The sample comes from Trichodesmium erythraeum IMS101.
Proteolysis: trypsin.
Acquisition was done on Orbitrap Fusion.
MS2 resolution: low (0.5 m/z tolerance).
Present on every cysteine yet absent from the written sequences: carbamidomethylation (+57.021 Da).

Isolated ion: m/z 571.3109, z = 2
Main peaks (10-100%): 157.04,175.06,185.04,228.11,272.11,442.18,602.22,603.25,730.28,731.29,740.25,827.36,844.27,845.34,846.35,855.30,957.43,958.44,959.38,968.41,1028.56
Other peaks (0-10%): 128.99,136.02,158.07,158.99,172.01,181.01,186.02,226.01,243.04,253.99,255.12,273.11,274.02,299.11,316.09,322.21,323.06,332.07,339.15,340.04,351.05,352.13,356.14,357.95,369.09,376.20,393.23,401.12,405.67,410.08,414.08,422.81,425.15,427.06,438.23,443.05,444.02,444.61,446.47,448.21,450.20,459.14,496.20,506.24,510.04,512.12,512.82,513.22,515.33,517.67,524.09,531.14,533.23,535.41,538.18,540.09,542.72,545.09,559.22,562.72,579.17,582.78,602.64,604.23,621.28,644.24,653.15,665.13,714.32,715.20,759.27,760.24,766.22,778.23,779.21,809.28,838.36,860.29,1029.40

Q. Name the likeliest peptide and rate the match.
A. LAINQCGLPR (very high)

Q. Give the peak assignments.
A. 175.06 y1, 272.11 y2, 442.18 y4, 602.22 y5, 730.28 y6, 844.27 y7, 957.43 y8, 1028.56 y9, 185.04 b2, 253.99 y2-H2O, 425.15 y4-NH3, 827.36 y7-NH3, 740.25 b7-NH3, 157.04 a2 or y1-H2O, 443.05 y4 M+1, 731.29 y6 M+1, 845.34 y7 M+1, 958.44 y8 M+1, 1029.40 y9 M+1

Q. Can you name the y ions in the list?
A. y1, y2, y4, y5, y6, y7, y8 and y9.